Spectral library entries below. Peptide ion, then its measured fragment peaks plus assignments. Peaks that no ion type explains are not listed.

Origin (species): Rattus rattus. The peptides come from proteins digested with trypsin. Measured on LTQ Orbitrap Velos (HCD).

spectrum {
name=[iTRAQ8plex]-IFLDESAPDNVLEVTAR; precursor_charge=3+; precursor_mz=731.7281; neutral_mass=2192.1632
102.055 ... 9 = immonium E
158.092 ... 5 = y1-NH3
175.119 ... 24 = y1
185.092 ... 9 = int(PD-CO)
199.071 ... 6 = int(ES-H2O)
213.087 ... 26 = int(PD)
217.082 ... 5 = int(ES)
229.116 ... 8 = int(LD)
233.165 ... 6 = int(FL-CO)
243.133 ... 7 = int(LE)
245.077 ... 11 = int(DE)
246.156 ... 6 = y2
261.160 ... 4 = int(FL)
305.210 ... 14 = cleaved tag
327.130 ... 51 = int(PDN)
330.177 ... 7 = y3-NH3
347.203 ... 15 = y3
376.186 ... 11 = int(FLD)
390.299 ... 11 = a1
418.294 ... 100 = b1
426.198 ... 20 = int(PDNV)
446.272 ... 28 = y4
537.367 ... 9 = a2
557.302 ... 9 = y10++
565.362 ... 66 = b2
575.314 ... 40 = y5
650.451 ... 7 = a3
668.326 ... 4 = int(PDNVLE)
678.446 ... 40 = b3
688.398 ... 82 = y6
787.468 ... 14 = y7
793.472 ... 52 = b4
901.509 ... 29 = y8
922.515 ... 21 = b5
991.536 ... 30 = b6-H2O
1009.548 ... 17 = b6
1016.537 ... 17 = y9
1062.573 ... 17 = b7-H2O
1080.585 ... 21 = b7
1096.565 ... 5 = y10-NH3
1113.590 ... 61 = y10
}
ID confidence: 0.99

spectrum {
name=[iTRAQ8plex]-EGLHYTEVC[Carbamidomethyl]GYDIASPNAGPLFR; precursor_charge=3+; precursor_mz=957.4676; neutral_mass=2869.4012
110.071 ... 80 = immonium H
133.043 ... 10 = immonium C(cam)
136.076 ... 48 = immonium Y
175.119 ... 28 = y1
212.103 ... 11 = int(PN)
218.060 ... 12 = int(C[Carbamidomethyl]G)
231.099 ... 7 = int(TE)
247.109 ... 9 = int(YT-H2O)
265.119 ... 6 = int(YT)
283.142 ... 7 = int(PNA)
301.130 ... 11 = int(HY)
305.160 ... 8 = y2-NH3
305.209 ... 7 = cleaved tag
371.213 ... 80 = b4++
381.122 ... 9 = int(C[Carbamidomethyl]GY)
434.252 ... 27 = b1
452.745 ... 27 = b5++
491.274 ... 43 = b2
494.264 ... 45 = b6-H2O++
496.151 ... 18 = int(C[Carbamidomethyl]GYD)
503.269 ... 21 = b6++
515.300 ... 11 = y4-NH3
532.325 ... 11 = y4
558.784 ... 36 = b7-H2O++
567.790 ... 47 = b7++
572.327 ... 8 = y5-NH3
576.363 ... 36 = a3
589.346 ... 13 = y5
604.358 ... 100 = b3
617.320 ... 11 = b8++
660.379 ... 8 = y6
713.421 ... 18 = a4
741.418 ... 45 = b4
774.428 ... 9 = y7
871.480 ... 32 = y8
904.482 ... 8 = b5
1029.549 ... 29 = y10
1134.566 ... 8 = b7
1142.636 ... 11 = y11
}
ID confidence: 0.99